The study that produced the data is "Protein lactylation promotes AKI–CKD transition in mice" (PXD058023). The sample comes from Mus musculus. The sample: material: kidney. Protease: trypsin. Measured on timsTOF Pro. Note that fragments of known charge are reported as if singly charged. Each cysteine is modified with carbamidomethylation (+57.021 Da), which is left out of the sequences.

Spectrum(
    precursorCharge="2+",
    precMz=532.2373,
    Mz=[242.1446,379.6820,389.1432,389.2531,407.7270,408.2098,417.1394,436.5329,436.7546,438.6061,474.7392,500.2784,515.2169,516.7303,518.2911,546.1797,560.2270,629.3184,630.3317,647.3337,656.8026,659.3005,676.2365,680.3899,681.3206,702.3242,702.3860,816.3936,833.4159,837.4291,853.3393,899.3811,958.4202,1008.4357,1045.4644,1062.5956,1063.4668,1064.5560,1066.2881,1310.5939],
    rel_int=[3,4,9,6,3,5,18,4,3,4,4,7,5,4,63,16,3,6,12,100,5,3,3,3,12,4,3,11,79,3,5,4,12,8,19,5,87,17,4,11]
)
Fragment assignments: 647.3337 = y(4) | 1063.4668 = precursor | 833.4159 = y(5) | 518.2911 = y(3) | 417.1394 = b(3) | 546.1797 = b(4) | 816.3936 = y(5)-NH3 | 389.1432 = a(3) | 500.2784 = y(3)-H2O | 389.2531 = y(2) | 629.3184 = y(4)-H2O | 408.2098 = y(5)-H2O(2+) | 659.3005 = WEEK(hib) internal
Top candidate: DDWEEK(hib)R
Conf.: 90%
Modified residues: hydroxyisobutyrylation on K6
Theoretical neutral mass: 1062.4618 Da
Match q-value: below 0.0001
Precursor neutral mass: 1062.460 Da
Stretches of unproven order: K6-R7